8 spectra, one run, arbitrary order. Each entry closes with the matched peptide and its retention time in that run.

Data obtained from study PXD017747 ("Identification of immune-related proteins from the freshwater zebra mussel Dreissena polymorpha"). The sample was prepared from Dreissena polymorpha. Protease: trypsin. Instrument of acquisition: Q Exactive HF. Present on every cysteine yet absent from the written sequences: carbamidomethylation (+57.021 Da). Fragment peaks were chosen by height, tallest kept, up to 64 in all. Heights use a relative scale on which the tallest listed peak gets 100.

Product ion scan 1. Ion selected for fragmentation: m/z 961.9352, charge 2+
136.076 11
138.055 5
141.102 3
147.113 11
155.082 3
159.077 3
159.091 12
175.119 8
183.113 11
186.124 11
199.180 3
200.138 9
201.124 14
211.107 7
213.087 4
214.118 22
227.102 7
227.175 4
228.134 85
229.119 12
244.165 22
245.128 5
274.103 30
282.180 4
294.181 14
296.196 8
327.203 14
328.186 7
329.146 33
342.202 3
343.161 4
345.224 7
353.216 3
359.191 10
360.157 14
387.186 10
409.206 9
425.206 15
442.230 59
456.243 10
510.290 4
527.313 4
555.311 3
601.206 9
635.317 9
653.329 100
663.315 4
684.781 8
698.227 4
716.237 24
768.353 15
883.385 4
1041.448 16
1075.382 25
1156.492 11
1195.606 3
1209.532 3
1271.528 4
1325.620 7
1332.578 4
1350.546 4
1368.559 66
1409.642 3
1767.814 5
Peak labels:
147.113  y1 +K
294.181  y2 +F
409.206  y3 +D
653.329  y5 +PF
768.353  y6 +D
883.385  y7 +D
1041.448  y9 +GT
1156.492  y10 +D
1368.559  y12 +PD
684.781  y12^2
228.134  b2 +IN
327.203  b3 +V
442.230  b4 +D
555.311  b5 +I
635.317  y5-H2O
211.107  b2-NH3
425.206  b4-NH3
200.138  a2
159.077  GT internal
186.124  NV-CO internal
201.124  DI-CO internal
213.087  PD internal
214.118  NV internal
229.119  DI internal
245.128  PF internal
274.103  DGT internal
328.186  VDI internal
329.146  NVD internal
360.157  DPF internal
601.206  PDDGTD internal
Peptide: INVDIPDDGTDDPFDFK
Probability correct: 99%
Recorded at 80.4 min

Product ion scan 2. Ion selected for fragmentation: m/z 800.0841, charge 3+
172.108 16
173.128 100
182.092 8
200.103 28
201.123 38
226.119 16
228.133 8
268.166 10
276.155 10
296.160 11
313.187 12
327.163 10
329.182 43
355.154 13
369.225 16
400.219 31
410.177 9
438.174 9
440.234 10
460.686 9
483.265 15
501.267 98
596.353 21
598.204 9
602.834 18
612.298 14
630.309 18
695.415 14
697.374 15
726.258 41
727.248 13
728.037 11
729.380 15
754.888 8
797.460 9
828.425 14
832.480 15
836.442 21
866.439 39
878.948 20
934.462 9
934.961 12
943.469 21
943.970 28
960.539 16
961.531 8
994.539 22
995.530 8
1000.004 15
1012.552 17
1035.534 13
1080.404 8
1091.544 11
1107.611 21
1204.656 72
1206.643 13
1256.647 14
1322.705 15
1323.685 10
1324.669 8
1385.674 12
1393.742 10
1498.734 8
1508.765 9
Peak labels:
276.155  y2 +EK
501.267  y4 +PQ
630.309  y5 +E
729.380  y6 +V
866.439  y7 +H
994.539  y8 +K
1107.611  y9 +L
1322.705  y11 +SQ
1393.742  y12 +A
697.374  y12^2
1508.765  y13 +D
754.888  y13^2
828.425  y14^2 +F
878.948  y15^2 +T
943.469  y16^2 +E
1000.004  y17^2 +I
1035.534  y18^2 +A
201.123  b2 +TV
329.182  b3 +Q
400.219  b4 +A
612.298  y5-H2O
934.462  y16-H2O^2
934.961  y16-NH3^2
173.128  a2
172.108  QA-CO internal
200.103  QA internal
226.119  PQ internal
228.133  VQ internal
313.187  QAI internal
943.970  y16^2 M+1
Peptide: TVQAIETFDASQLKHVEPQEK
Probability correct: 99%
Recorded at 55.3 min

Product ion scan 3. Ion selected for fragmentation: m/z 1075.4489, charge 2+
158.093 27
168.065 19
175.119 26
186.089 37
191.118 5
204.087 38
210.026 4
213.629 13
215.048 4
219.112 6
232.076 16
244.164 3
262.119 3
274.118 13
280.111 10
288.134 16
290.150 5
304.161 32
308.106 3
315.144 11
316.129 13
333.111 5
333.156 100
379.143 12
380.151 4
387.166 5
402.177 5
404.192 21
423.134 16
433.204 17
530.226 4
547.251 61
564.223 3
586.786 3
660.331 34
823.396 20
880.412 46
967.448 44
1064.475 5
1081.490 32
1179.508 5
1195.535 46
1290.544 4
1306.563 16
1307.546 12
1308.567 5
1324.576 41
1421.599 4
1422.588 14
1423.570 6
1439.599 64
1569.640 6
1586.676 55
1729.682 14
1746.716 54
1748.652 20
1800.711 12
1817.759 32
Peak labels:
175.119  y1 +R
304.161  y2 +E
433.204  y3 +E
547.251  y4 +N
660.331  y5 +I
823.396  y6 +Y
880.412  y7 +G
967.448  y8 +S
1081.490  y9 +N
1195.535  y10 +N
1324.576  y11 +E
1439.599  y12 +D
1586.676  y13 +F
1746.716  y14 +C
186.089  b2 +NA
333.156  b3 +F
404.192  b4 +A
564.223  b5 +C
530.226  y4-NH3
1306.563  y11-H2O
1307.546  y11-NH3
1421.599  y12-H2O
1422.588  y12-NH3
1569.640  y13-NH3
1729.682  y14-NH3
1800.711  y15-NH3
315.144  b3-H2O
316.129  b3-NH3
387.166  b4-NH3
158.093  a2
191.118  AF-CO internal
219.112  AF internal
232.076  AC internal
280.111  CF-CO internal
290.150  AFA internal
308.106  CF internal
379.143  FAC internal
423.134  CFD internal
Peptide: NAFACFDENNSGYINEER
Probability correct: 99%
Recorded at 62.8 min

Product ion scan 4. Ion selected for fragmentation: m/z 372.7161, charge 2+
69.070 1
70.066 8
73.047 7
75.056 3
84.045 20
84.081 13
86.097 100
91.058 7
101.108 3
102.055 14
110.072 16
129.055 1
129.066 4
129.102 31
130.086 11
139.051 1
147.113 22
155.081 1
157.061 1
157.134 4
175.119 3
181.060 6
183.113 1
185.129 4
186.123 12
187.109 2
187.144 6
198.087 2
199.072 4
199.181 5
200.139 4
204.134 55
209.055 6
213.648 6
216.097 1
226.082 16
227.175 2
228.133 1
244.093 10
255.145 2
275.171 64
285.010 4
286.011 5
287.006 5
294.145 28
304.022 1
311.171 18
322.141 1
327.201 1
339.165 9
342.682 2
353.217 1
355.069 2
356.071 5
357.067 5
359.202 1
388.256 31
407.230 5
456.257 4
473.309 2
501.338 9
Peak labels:
147.113  y1 +K
204.134  y2 +G
275.171  y3 +A
388.256  y4 +L
501.338  y5 +I
244.093  b2 +EN
129.102  y1-H2O
130.086  y1-NH3
186.123  y2-H2O
187.109  y2-NH3
226.082  b2-H2O
339.165  b3-H2O
102.055  a1
216.097  a2
129.066  AG internal
157.134  LA-CO internal
185.129  LA internal
199.181  IL-CO internal
200.139  NI-CO internal
227.175  IL internal
228.133  NI internal
84.045  immonium E-H2O
84.081  immonium K-NH3
86.097  immonium L/I
101.108  immonium K
Peptide: ENILAGK
Probability correct: 98%
Recorded at 30.8 min

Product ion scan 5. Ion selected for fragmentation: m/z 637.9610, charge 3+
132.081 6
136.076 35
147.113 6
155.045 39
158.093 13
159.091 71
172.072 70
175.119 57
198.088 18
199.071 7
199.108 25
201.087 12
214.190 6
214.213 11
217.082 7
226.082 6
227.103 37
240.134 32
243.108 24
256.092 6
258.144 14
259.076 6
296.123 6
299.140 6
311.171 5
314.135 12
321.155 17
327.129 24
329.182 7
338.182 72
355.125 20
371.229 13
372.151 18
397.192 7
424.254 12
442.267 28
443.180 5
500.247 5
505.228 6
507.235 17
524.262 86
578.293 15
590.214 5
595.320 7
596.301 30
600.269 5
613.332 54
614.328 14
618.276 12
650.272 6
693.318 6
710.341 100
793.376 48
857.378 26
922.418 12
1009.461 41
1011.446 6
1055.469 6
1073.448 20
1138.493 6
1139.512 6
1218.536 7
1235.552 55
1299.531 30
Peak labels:
175.119  y1 +R
338.182  y2 +Y
524.262  y3 +W
710.341  y4 +W
857.378  y5 +M[Oxidation]
1073.448  y7 +SE
650.272  y9^2 +PE
172.072  b2 +GN
243.108  b3 +A
372.151  b4 +E
500.247  b5 +K
613.332  b6 +I
158.093  y1-NH3
321.155  y2-NH3
507.235  y3-NH3
693.318  y4-NH3
793.376  y5-CH4SO
922.418  y6-CH4SO
1138.493  y8-CH4SO
1235.552  y9-CH4SO
618.276  y9-CH4SO^2
155.045  b2-NH3
226.082  b3-NH3
355.125  b4-NH3
595.320  b6-H2O
596.301  b6-NH3
199.071  ES-H2O internal
199.108  PE-CO internal
201.087  AE internal
217.082  ES internal
227.103  PE internal
240.134  EK-H2O internal
258.144  EK internal
296.123  PES-H2O internal
311.171  AEK-H2O internal
314.135  PES internal
329.182  AEK internal
371.229  EKI internal
442.267  AEKI internal
443.180  PESE internal
590.214  PESEM[Oxidation] internal
136.076  immonium Y
159.091  immonium W
Peptide: GNAEKIPESEM[Oxidation]WWYR
Probability correct: 99%
Recorded at 57.9 min

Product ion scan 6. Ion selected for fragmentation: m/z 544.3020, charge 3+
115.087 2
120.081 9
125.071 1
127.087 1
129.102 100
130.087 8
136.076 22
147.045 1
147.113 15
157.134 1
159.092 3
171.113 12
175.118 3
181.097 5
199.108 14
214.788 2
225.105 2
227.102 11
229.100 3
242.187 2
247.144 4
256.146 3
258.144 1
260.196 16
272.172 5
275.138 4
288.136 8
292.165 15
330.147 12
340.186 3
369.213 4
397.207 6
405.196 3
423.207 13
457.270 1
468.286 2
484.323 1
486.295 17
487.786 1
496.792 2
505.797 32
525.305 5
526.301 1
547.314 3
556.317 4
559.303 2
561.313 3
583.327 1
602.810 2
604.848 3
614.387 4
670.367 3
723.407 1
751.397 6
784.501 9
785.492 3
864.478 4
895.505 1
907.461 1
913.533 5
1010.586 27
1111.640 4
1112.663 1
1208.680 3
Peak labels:
147.113  y1 +K
260.196  y2 +I
486.295  y4 +PE
614.387  y5 +K
913.533  y8 +EGL
457.270  y8^2
1010.586  y9 +P
505.797  y9^2
1111.640  y10 +T
556.317  y10^2
1208.680  y11 +P
604.848  y11^2
670.367  y12^2 +M
292.165  b2 +YK
423.207  b3 +M
129.102  y1-H2O
130.087  y1-NH3
242.187  y2-H2O
468.286  y4-H2O
496.792  y9-H2O^2
547.314  y10-H2O^2
275.138  b2-NH3
405.196  b3-H2O
171.113  GL internal
181.097  PT-H2O internal
199.108  PT internal
227.102  PE internal
229.100  MP internal
330.147  MPT internal
340.186  PEI internal
397.207  PEGL internal
525.305  PEGLK internal
136.076  immonium Y
Peptide: YKMPTPEGLKPEIK
Probability correct: 99%
Recorded at 46.5 min

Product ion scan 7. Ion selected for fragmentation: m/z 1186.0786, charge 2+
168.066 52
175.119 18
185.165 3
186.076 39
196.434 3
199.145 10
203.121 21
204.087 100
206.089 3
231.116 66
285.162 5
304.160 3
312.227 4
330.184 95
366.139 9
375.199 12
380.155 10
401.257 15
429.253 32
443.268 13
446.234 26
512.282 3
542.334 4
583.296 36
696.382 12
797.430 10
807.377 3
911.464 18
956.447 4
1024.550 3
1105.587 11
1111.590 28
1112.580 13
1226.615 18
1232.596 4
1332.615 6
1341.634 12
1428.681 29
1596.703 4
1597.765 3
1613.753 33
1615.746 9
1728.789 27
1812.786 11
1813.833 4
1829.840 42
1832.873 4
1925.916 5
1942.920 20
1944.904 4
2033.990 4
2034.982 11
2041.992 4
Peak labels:
175.119  y1 +R
304.160  y2 +E
375.199  y3 +A
446.234  y4 +A
583.296  y5 +H
696.382  y6 +L
797.430  y7 +T
911.464  y8 +N
1024.550  y9 +I
1111.590  y10 +S
1226.615  y11 +D
1341.634  y12 +D
1428.681  y13 +S
1613.753  y15 +GQ
807.377  y15^2
1728.789  y16 +D
1829.840  y17 +T
1942.920  y18 +I
2041.992  y19 +V
231.116  b2 +VM
330.184  b3 +V
429.253  b4 +V
542.334  b5 +I
1925.916  b18
1596.703  y15-NH3
1812.786  y17-NH3
203.121  a2
401.257  a4
199.145  VV internal
312.227  VVI internal
443.268  MVVI internal
Peptide: VMVVITDGQSDDSINTLHAAER
Probability correct: 99%
Recorded at 60.2 min

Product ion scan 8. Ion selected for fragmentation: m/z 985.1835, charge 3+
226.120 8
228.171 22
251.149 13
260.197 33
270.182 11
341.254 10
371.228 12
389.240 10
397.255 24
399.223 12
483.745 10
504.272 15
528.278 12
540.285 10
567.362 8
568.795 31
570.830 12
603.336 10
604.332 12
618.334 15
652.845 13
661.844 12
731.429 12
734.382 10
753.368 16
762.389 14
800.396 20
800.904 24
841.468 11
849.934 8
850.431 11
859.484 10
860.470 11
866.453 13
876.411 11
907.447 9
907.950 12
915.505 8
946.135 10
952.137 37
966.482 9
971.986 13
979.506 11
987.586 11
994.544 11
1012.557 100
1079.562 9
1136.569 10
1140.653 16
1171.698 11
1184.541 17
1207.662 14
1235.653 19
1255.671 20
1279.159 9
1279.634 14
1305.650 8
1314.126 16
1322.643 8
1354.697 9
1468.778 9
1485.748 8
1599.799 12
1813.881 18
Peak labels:
260.197  y2 +LK
397.255  y3 +H
567.362  y5 +GI
915.505  y8 +GQY
1012.557  y9 +P
1140.653  y10 +K
570.830  y10^2
1255.671  y11 +D
1468.778  y13 +NV
994.544  y18^2
528.278  b4
762.389  b6 +PH
966.482  b8 +GF
483.745  b8^2
1079.562  b9 +L
540.285  b9^2
568.795  b10^2 +G
1235.653  b11 +V
618.334  b11^2
661.844  b12^2 +S
1485.748  b13 +Y
1599.799  b14 +N
800.396  b14^2
849.934  b15^2 +V
1813.881  b16 +D
907.447  b16^2
1279.159  b23^2
1305.650  b12-NH3
652.845  b12-H2O^2
1207.662  a11
979.506  parent-NH3^3
251.149  IH internal
270.182  LGV internal
800.904  b14^2 M+1
850.431  b15^2 M+1
907.950  b16^2 M+1
Peptide: IEERPHGFLGVSYNVDKPGQYGIHLK
Probability correct: 99%
Recorded at 55.5 min